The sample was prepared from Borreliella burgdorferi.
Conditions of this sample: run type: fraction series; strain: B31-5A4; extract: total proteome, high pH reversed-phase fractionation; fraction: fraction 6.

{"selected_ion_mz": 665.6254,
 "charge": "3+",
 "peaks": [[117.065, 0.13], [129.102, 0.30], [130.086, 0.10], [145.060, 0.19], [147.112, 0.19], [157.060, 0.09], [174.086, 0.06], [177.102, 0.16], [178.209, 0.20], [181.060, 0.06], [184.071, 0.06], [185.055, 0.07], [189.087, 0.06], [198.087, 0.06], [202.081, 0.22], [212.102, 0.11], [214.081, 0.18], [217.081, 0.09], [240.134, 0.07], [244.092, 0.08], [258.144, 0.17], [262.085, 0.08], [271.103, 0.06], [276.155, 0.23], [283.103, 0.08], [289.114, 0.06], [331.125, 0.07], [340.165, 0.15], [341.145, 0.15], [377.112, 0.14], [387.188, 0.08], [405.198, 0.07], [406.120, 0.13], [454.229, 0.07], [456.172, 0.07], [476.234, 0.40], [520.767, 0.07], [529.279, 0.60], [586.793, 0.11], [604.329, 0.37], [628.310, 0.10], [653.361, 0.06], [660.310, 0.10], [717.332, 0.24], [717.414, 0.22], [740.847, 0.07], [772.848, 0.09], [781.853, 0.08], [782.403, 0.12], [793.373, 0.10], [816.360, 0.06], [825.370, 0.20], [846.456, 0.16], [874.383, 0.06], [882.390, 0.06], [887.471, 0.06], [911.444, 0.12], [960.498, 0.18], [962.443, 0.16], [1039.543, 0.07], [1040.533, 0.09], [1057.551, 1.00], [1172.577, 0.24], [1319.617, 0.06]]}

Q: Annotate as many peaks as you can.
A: 147.112 y1 +K, 276.155 y2 +E, 405.198 y3 +E, 476.234 y4 +A, 604.329 y5 +K, 717.414 y6 +I, 846.456 y7 +E, 960.498 y8 +N, 1057.551 y9 +P, 529.279 y9^2+, 1172.577 y10 +D, 586.793 y10^2+, 1319.617 y11 +M(+15.99), 660.310 y11^2+, 717.332 y12^2+ +N, 781.853 y13^2+ +E, 825.370 y14^2+ +S, 882.390 y15^2+ +N, 145.060 b2 +GS, 129.102 y1-H2O, 130.086 y1-NH3, 258.144 y2-H2O, 387.188 y3-H2O, 1039.543 y9-H2O, 1040.533 y9-NH3, 520.767 y9-NH3^2+, 628.310 y11-CH4SO^2+, 772.848 y13-H2O^2+, 793.373 y14-CH4SO^2+, 816.360 y14-H2O^2+, 214.081 b3-H2O, 117.065 a2, 174.086 int. SN-CO, 184.071 int. SN-H2O, 189.087 int. SE-CO, 202.081 int. SN, 212.102 int. PN, 217.081 int. SE, 244.092 int. EN, 262.085 int. NM(+15.99), 271.103 int. SSN-H2O, 289.114 int. SSN, 331.125 int. NSE, 341.145 int. PNE, 377.112 int. NM(+15.99)D, 454.229 int. PNEI, 456.172 int. DPNE, 653.361 int. PNEIKA

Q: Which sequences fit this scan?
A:
  GSSNSENM(+15.99)DPNEIKAEEK: 0.99